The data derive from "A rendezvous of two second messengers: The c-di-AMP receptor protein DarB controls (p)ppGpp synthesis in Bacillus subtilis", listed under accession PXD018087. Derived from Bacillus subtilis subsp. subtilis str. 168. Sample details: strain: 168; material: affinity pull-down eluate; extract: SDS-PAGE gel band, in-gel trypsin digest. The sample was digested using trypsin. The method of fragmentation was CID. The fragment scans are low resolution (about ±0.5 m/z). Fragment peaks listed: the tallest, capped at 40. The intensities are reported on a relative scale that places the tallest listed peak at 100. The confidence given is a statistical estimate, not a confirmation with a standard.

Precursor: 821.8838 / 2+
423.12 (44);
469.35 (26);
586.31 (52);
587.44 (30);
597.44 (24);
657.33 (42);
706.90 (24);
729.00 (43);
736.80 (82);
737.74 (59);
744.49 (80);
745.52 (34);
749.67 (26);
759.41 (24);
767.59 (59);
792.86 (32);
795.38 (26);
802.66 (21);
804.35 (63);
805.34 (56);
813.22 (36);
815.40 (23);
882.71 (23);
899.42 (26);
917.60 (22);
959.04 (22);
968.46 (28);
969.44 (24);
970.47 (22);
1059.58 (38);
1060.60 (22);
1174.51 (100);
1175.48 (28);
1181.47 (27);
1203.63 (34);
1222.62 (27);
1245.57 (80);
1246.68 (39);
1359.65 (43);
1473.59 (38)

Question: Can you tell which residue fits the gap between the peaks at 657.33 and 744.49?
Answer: The distance between the peaks is 87.16, which fits the residue mass of serine (S), 87.03.

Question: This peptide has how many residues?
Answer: 15 residues long.

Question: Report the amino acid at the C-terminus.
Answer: Lysine, K.

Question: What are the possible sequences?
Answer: {"AVLNADDEASAYFEK": "very high"}

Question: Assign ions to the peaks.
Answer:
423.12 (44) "y3";
469.35 (26) "b5";
586.31 (52) "y4";
587.44 (30) "unassigned";
597.44 (24) "unassigned";
657.33 (42) "y5";
706.90 (24) "unassigned";
729.00 (43) "unassigned";
736.80 (82) "y13++";
737.74 (59) "unassigned";
744.49 (80) "y6";
745.52 (34) "y6 13C";
749.67 (26) "unassigned";
759.41 (24) "unassigned";
767.59 (59) "unassigned";
792.86 (32) "unassigned";
795.38 (26) "unassigned";
802.66 (21) "unassigned";
804.35 (63) "unassigned";
805.34 (56) "unassigned";
813.22 (36) "precursor-H2O++";
815.40 (23) "y7";
882.71 (23) "unassigned";
899.42 (26) "b9";
917.60 (22) "unassigned";
959.04 (22) "unassigned";
968.46 (28) "b10-H2O";
969.44 (24) "unassigned";
970.47 (22) "unassigned";
1059.58 (38) "y9";
1060.60 (22) "y9 13C";
1174.51 (100) "y10";
1175.48 (28) "y10 13C";
1181.47 (27) "unassigned";
1203.63 (34) "unassigned";
1222.62 (27) "unassigned";
1245.57 (80) "y11";
1246.68 (39) "y11 13C";
1359.65 (43) "y12";
1473.59 (38) "unassigned"

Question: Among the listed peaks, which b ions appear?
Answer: b5 and b9.